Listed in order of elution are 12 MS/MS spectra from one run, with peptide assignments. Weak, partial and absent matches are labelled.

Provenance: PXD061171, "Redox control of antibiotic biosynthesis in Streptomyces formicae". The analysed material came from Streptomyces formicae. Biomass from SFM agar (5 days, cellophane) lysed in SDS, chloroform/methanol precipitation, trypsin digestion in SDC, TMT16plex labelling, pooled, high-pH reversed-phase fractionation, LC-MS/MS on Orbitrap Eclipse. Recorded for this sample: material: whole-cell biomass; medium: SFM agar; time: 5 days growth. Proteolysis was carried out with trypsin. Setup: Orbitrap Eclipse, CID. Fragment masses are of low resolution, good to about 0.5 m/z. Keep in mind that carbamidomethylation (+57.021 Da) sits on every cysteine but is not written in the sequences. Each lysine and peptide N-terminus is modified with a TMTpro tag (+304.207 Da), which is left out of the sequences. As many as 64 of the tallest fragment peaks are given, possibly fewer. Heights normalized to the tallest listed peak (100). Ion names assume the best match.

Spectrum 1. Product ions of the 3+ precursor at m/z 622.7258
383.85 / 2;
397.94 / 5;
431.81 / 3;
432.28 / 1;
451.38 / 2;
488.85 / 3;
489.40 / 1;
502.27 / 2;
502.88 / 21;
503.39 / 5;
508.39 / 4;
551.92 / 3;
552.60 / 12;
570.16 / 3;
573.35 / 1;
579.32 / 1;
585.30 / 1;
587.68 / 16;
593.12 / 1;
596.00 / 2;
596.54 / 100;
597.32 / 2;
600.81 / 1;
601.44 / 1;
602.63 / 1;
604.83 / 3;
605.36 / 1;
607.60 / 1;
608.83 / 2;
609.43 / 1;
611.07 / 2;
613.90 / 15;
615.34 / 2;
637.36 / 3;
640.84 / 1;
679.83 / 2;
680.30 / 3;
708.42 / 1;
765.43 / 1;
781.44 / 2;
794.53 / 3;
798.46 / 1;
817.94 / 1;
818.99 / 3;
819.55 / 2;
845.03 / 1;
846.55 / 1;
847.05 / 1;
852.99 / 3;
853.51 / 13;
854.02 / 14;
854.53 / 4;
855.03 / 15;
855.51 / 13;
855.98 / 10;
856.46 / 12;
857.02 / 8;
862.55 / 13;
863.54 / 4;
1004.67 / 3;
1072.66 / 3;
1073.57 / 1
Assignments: 508.39 y(2) +GK, 637.36 y(3) +E, 862.55 y(5) +PQ, 431.81 y(5)^2+, 1072.66 y(7) +PL, 794.53 b(2) +GK, 397.94 b(2)^2+, 1004.67 b(4) +PL, 502.88 b(4)^2+, 615.34 b(6)^2+ +PQ, 1073.57 y(7) iso1
Proposed peptides: {"GKPLPQEGK": 0.90}
Modifications: only the fixed ones | Mass error: -0.0 ppm | Cleavage: one end was not made by the enzyme | Residues the ladder does not order: G1-K2, P3-L4, P5-Q6, G8-K9

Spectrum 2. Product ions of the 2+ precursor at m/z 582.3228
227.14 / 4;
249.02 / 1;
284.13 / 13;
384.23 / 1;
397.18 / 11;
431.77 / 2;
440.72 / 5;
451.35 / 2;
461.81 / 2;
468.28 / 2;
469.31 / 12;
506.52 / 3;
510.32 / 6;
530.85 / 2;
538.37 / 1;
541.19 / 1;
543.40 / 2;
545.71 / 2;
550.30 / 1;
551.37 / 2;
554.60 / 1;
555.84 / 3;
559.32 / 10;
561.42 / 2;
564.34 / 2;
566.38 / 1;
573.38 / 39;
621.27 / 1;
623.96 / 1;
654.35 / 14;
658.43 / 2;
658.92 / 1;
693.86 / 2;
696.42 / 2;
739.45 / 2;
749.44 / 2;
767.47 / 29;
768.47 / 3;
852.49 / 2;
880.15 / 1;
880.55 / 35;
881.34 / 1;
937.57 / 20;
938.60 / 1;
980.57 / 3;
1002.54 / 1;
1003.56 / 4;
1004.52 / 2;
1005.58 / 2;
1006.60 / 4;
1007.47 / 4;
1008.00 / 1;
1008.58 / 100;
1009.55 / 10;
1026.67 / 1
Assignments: 227.14 y(2) +AH, 284.13 y(3) +G, 397.18 y(4) +I, 510.32 y(5) +I, 468.28 b(1) +Y, 654.35 b(3) +GE, 767.47 b(4) +I, 880.55 b(5) +I, 937.57 b(6) +G, 1008.58 b(7) +A, 980.57 a(7), 573.38 prec-H2O^2+, 768.47 b(4) iso1, 938.60 b(6) iso1, 1009.55 b(7) iso1
Proposed peptides: {"YGEIIGAH": 0.99}
Modifications: only the fixed ones | Mass error: +0.3 ppm | Cleavage: one end was not made by the enzyme | Residues the ladder does not order: G2-E3

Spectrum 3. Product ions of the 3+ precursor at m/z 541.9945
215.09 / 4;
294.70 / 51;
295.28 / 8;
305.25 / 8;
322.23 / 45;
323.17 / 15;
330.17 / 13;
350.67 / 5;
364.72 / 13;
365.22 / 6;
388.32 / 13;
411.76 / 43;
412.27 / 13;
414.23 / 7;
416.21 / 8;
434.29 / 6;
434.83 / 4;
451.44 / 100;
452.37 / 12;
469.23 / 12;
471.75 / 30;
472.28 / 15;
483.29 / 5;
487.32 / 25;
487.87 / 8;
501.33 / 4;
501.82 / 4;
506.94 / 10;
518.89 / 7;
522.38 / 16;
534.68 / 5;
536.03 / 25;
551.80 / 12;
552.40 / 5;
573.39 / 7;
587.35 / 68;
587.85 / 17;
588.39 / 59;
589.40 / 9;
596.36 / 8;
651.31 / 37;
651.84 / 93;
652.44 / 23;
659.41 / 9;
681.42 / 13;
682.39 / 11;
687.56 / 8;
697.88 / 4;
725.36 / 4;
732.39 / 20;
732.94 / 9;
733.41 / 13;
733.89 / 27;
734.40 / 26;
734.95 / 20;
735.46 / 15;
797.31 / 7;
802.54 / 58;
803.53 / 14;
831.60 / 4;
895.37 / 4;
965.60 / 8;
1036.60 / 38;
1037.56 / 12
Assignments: 451.44 y(1) +K, 659.41 y(3) +AH, 330.17 y(3)^2+, 411.76 y(4)^2+ +Y, 469.23 y(5)^2+ +D, 687.56 b(4), 802.54 b(5) +D, 965.60 b(6) +Y, 483.29 b(6)^2+, 587.35 b(8)^2+ +AH, 434.29 y(1)-NH3, 294.70 y(2)^2+ or b(3)^2+, 588.39 y(2) or b(3), 1036.60 y(6) or b(7), 536.03 prec-H2O^3+, 452.37 y(1) iso1, 803.53 b(5) iso1
Proposed peptides: {"LAVVDYAHK": 0.99}
Modifications: only the fixed ones | Mass error: -1.5 ppm | Cleavage: one end was not made by the enzyme | Residues the ladder does not order: L1-V4, A7-H8

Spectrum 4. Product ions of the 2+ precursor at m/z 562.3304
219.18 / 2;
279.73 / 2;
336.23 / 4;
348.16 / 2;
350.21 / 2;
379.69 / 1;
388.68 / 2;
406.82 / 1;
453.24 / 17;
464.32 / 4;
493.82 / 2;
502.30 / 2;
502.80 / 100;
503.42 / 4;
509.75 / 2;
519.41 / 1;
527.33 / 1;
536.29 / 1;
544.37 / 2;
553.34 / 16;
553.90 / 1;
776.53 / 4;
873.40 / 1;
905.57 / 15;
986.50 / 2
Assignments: 219.18 y(2) +VT, 519.41 b(2) +IT, 776.53 b(5) +SGL, 905.57 b(6) +E, 502.30 b(2)-NH3, 553.34 prec-H2O^2+
Proposed peptides: {"ITSGLEVT": 0.70, "LTSGIEVT": 0.05}

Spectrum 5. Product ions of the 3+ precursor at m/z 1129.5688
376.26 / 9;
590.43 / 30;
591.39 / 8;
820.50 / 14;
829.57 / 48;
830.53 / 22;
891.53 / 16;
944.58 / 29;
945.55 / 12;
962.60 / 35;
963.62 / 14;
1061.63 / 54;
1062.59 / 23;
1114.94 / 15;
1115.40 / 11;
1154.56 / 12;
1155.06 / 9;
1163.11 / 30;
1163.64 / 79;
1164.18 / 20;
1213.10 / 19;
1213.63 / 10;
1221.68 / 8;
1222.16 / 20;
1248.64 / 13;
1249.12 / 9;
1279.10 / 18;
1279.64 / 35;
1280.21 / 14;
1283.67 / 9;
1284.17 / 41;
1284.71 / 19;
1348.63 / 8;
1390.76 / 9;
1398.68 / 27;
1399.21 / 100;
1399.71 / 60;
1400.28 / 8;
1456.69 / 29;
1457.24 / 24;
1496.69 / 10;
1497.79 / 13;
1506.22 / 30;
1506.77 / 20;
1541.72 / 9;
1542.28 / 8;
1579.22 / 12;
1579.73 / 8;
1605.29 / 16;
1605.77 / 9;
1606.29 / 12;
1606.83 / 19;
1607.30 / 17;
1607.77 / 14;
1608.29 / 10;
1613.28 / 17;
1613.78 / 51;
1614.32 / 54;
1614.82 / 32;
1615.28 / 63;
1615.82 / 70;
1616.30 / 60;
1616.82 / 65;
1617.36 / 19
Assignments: 829.57 y(8), 944.58 y(9) +D, 1115.40 y(21)^2+, 1163.64 y(22)^2+ +P, 1248.64 y(24)^2+ +AV, 1284.17 y(25)^2+ +A, 1348.63 y(26)^2+ +E, 1399.21 y(27)^2+ +T, 1456.69 y(28)^2+ +D, 1506.22 y(29)^2+ +V, 376.26 b(1) +A, 590.43 b(3) +VD, 820.50 b(5) +TE, 891.53 b(6) +A, 962.60 b(7) +A, 1061.63 b(8) +V, 1222.16 b(21)^2+, 1279.64 b(22)^2+ +D, 1606.83 b(29)^2+, 1213.10 y(23)^2+ or b(21)-H2O^2+, 591.39 b(3) iso1, 830.53 y(8) iso1, 945.55 y(9) iso1, 963.62 b(7) iso1, 1062.59 b(8) iso1
Proposed peptides: {"AVDTEAAVPTGTASNYFGN[Deamidated]RDDLLTQAGAR": 0.40, "AVDTEAAVPTGTASN[Deamidated]YFGNRDDLLTQAGAR": 0.30}

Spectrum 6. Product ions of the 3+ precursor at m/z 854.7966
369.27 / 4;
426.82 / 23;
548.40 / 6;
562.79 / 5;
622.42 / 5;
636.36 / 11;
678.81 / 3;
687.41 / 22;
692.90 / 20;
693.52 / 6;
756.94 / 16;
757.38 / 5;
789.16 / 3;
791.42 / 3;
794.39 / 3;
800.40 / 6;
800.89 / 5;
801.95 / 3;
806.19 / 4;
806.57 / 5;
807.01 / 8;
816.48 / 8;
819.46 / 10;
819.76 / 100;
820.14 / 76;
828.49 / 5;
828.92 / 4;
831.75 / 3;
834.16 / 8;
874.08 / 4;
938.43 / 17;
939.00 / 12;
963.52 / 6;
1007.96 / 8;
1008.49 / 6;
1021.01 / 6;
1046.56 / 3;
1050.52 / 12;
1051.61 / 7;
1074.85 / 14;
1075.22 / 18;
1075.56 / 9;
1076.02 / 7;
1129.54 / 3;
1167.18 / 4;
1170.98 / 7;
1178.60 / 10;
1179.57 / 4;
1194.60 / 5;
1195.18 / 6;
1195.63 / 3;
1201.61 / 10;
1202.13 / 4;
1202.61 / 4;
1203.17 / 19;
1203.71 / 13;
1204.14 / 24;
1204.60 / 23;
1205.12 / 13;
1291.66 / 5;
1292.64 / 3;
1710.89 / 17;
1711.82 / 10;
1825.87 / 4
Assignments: 687.41 y(6), 816.48 y(7) +E, 963.52 y(8) +F, 1050.52 y(9) +S, 1178.60 y(10) +Q, 1291.66 y(11) +L, 1710.89 y(15), 1825.87 y(16) +N[Deamidated], 369.27 b(1)^2+ +K, 426.82 b(2)^2+ +N[Deamidated], 562.79 b(5)^2+ +SAN, 636.36 b(6)^2+ +F, 692.90 b(7)^2+ +L, 756.94 b(8)^2+ +Q, 800.40 b(9)^2+ +S, 874.08 b(10)^2+ +F, 938.43 b(11)^2+ +E, 1194.60 b(16)^2+, 791.42 b(9)-H2O^2+, 1051.61 y(9) iso1, 1179.57 y(10) iso1, 1292.64 y(11) iso1, 1711.82 y(15) iso1
Proposed peptides: {"KN[Deamidated]SANFLQSFEPSSIQR": 0.98}
Modifications: deamidation on N2 | Mass error: -2.2 ppm | Residues the ladder does not order: S3-N5, P12-Q16

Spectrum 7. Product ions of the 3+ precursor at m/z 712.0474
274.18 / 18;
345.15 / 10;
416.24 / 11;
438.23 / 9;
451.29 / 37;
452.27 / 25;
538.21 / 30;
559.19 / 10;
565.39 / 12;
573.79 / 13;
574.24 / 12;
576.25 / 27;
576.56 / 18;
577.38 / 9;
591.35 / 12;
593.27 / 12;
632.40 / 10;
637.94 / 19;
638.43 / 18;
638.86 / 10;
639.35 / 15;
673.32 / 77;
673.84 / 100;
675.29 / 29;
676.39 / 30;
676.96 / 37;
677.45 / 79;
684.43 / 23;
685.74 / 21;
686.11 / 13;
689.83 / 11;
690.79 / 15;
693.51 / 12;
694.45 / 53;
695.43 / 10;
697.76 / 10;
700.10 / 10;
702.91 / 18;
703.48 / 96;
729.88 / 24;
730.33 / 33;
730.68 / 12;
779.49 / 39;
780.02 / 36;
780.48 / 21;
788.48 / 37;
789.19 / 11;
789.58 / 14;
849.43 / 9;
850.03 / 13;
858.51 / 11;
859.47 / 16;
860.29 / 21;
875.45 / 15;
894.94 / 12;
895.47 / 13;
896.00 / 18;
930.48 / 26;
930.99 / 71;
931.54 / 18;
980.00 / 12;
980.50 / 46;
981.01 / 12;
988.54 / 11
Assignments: 274.18 y(2) +VR, 345.15 y(3) +A, 416.24 y(4) +A, 576.25 y(5) +C, 675.29 y(6) +V, 788.48 y(7) +I, 859.47 y(8) +A, 694.45 y(13)^2+, 858.51 y(17)^2+, 875.45 b(6), 573.79 b(9)^2+ +AEA, 637.94 b(10)^2+ +Q, 673.84 b(11)^2+ +A, 730.33 b(12)^2+ +I, 779.49 b(13)^2+ +V, 894.94 b(15)^2+ +CA, 930.48 b(16)^2+ +A, 980.50 b(17)^2+ +V, 559.19 y(5)-NH3
Proposed peptides: {"LGVDGEAEAQAIVCAAVR selected as M+1": 0.95, "LGVDGEAEAQ[Deamidated]AIVCAAVR": 0.05}
Modifications: only the fixed ones | Residues the ladder does not order: G2-G5, A7-A9

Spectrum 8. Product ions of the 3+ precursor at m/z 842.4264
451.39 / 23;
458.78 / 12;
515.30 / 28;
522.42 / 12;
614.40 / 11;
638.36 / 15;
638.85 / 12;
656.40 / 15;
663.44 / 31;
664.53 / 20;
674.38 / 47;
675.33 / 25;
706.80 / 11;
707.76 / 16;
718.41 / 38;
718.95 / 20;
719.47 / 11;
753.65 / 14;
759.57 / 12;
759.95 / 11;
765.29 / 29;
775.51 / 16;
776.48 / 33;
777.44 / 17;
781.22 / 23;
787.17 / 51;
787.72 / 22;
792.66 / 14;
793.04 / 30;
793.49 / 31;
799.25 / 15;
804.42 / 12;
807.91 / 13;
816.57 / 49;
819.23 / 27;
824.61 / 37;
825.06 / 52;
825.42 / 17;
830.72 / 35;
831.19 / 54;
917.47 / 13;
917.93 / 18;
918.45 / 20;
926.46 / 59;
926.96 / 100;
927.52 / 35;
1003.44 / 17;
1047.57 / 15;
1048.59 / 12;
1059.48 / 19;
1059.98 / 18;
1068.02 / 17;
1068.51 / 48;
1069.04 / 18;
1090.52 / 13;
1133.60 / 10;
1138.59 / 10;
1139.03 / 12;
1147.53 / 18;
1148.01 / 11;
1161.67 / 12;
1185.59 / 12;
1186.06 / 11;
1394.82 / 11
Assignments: 674.38 y(6), 775.51 y(7) +T, 1003.44 y(10) +GGN, 1090.52 y(11) +S, 663.44 b(4), 776.48 b(5) +L, 1047.57 b(8) +GTL, 1161.67 b(9) +N, 718.41 b(11)^2+ +NC, 819.23 b(14)^2+ +SGG, 926.96 b(16)^2+ +NT, 1068.51 b(18)^2+ +PW, 656.40 y(6)-H2O, 675.33 y(6) iso1, 777.44 b(5) iso1, 1048.59 b(8) iso1
Proposed peptides: {"GTTVLGTLNNCSGGNTPWGTTL": 0.90}
Modifications: only the fixed ones | Mass error: +0.8 ppm | Cleavage: one end was not made by the enzyme | Residues the ladder does not order: G1-V4, G6-L8, N10-C11, P17-W18, G19-L22

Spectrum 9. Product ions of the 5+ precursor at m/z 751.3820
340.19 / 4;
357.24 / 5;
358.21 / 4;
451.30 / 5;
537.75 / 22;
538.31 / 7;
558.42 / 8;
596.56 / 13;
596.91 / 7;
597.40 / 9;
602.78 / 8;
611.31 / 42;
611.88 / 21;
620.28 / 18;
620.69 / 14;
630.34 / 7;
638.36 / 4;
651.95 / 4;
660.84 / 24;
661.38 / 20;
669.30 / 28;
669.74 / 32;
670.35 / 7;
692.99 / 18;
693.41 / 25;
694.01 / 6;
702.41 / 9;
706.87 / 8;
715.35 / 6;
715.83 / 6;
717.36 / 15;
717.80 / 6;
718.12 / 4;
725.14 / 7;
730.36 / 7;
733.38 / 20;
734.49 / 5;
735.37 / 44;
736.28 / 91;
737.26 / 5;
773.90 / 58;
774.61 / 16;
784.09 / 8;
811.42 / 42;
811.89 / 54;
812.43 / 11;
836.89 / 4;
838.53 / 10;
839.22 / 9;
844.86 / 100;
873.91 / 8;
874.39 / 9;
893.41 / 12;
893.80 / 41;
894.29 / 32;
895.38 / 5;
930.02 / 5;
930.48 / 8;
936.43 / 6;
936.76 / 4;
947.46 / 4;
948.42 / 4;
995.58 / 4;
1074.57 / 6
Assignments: 451.30 y(1) +K, 715.35 y(11)^2+, 836.89 y(14)^2+ +GDA, 894.29 y(15)^2+ +D, 930.02 y(16)^2+ +A, 669.74 y(17)^3+ +F, 692.99 y(18)^3+ +A, 736.28 y(19)^3+ +E, 811.42 y(21)^3+ +LL, 844.86 y(22)^3+ +V, 893.80 y(23)^3+ +F, 620.28 b(3) +SVE, 1074.57 b(7), 537.75 b(7)^2+, 611.31 b(8)^2+ +F, 660.84 b(9)^2+ +V, 735.37 y(3) or b(4), 773.90 y(20)^3+ or b(11)^2+, 838.53 b(12)^2+ or y(22)-H2O^3+
Proposed peptides: {"SVEDPNQFVLLEAFADGDAGAAHVGSDHFK selected as M+1": 0.98}
Modifications: only the fixed ones | Residues the ladder does not order: S1-E3, D4-Q7, G17-A19, G20-F29

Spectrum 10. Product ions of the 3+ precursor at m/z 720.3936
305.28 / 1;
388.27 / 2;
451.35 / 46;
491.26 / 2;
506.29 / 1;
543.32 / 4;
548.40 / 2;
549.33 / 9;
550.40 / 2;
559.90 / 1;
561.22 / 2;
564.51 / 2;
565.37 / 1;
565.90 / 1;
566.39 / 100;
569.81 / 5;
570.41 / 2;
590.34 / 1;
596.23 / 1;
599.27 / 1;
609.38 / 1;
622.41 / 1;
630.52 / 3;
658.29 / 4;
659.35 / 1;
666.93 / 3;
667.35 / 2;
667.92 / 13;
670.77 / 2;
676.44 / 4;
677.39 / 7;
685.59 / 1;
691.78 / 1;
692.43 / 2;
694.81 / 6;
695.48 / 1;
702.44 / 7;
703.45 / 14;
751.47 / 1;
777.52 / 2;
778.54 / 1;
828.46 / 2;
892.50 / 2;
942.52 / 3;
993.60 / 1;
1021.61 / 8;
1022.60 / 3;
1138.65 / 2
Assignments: 543.32 y(5), 658.29 y(6) +D, 828.46 y(8) +GL, 942.52 y(9) +N, 1138.65 y(11) +PV, 569.81 y(11)^2+, 630.52 b(3) +VLI, 777.52 b(4) +F, 1021.61 b(6) +DE, 659.35 y(6) iso1, 778.54 b(4) iso1, 1022.60 b(6) iso1
Proposed peptides: {"VLIFDEPVNGLDPDGVR": 0.90}
Modifications: only the fixed ones | Mass error: -0.2 ppm | Cleavage: one end was not made by the enzyme | Residues the ladder does not order: V1-I3, D5-E6, P7-V8, G10-L11, P13-R17

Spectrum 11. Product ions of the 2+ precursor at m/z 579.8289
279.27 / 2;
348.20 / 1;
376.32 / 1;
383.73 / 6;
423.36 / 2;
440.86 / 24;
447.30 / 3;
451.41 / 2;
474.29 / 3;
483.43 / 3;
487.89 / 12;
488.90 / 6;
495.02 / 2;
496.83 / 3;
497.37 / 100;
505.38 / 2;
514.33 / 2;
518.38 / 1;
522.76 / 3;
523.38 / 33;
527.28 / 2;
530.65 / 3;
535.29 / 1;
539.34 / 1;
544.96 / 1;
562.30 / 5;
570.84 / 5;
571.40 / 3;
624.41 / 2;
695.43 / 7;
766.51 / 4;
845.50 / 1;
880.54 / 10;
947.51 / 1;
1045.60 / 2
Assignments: 279.27 y(2) +LF, 624.41 b(3) +ATF, 695.43 b(4) +A, 766.51 b(5) +A, 880.54 b(6) +N, 447.30 y(4)-NH3, 570.84 prec-H2O^2+
Proposed peptides: {"ATFAANLF": 0.90}
Modifications: only the fixed ones | Mass error: +2.3 ppm | Cleavage: one end was not made by the enzyme | Residues the ladder does not order: A1-F3, L7-F8

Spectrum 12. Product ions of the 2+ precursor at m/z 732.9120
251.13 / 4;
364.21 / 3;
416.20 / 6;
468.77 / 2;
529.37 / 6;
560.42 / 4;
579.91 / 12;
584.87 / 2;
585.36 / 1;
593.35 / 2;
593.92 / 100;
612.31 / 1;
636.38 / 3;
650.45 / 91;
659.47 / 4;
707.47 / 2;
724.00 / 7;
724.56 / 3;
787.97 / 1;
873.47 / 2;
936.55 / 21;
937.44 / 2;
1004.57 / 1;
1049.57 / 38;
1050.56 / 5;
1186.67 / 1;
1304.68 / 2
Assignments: 416.20 y(3) +HLF, 529.37 y(4) +L, 1004.57 y(8), 560.42 b(3) +GVV, 707.47 b(4) +F, 936.55 b(6) +ND, 1049.57 b(7) +L, 1186.67 b(8) +H, 593.92 b(8)^2+, 650.45 b(9)^2+ +L, 584.87 b(8)-H2O^2+, 724.00 prec-H2O^2+, 937.44 b(6) iso1, 1050.56 b(7) iso1
Proposed peptides: {"GVVFNDLHLF": 0.99}
Modifications: only the fixed ones | Mass error: -0.2 ppm | Cleavage: one end was not made by the enzyme | Residues the ladder does not order: G1-V2, N5-D6